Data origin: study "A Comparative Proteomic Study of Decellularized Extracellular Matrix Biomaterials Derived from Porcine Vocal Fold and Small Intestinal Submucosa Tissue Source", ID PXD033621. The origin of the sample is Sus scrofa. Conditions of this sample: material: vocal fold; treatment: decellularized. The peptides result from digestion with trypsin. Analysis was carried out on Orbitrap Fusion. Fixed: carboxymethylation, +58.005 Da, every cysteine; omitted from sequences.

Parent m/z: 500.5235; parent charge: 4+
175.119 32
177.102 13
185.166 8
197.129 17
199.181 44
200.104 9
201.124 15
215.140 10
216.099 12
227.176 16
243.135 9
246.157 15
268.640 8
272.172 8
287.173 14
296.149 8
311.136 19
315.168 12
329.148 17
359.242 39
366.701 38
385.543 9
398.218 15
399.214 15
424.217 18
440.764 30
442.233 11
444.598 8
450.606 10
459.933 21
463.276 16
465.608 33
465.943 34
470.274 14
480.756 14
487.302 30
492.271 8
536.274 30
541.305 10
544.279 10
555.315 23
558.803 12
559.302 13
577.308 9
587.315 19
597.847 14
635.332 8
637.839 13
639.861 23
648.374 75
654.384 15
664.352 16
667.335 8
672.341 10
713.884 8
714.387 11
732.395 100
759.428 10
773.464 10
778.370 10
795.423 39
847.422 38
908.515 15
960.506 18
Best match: LLEAQVATGGVIDPVHSHR (confidence 99%)
PTMs: none
Precursor mass error: +0.1 ppm
Matched intensity: 51%
Cleavages seen: 13 of 18
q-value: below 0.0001
Order taken from the database: E3-Q5, G10-V11, S17-H18
Interpreted peaks:
175.119 y1
399.214 y3
536.274 y4
268.640 y4^2+
635.332 y5
732.395 y6
366.701 y6^2+
847.422 y7
424.217 y7^2+
960.506 y8
480.756 y8^2+
558.803 y10^2+
587.315 y11^2+
637.839 y12^2+
227.176 b2
555.315 b5
654.384 b6
714.387 y6-H2O
664.352 y13-H2O^2+
713.884 y14-H2O^2+
199.181 a2
197.129 internal PV
200.104 internal AQ
215.140 internal LE-CO
216.099 internal TGG
243.135 internal LE
311.136 internal EAQ-H2O
315.168 internal TGGV
329.148 internal EAQ
442.233 internal LEAQ
559.302 y10^2+ isotope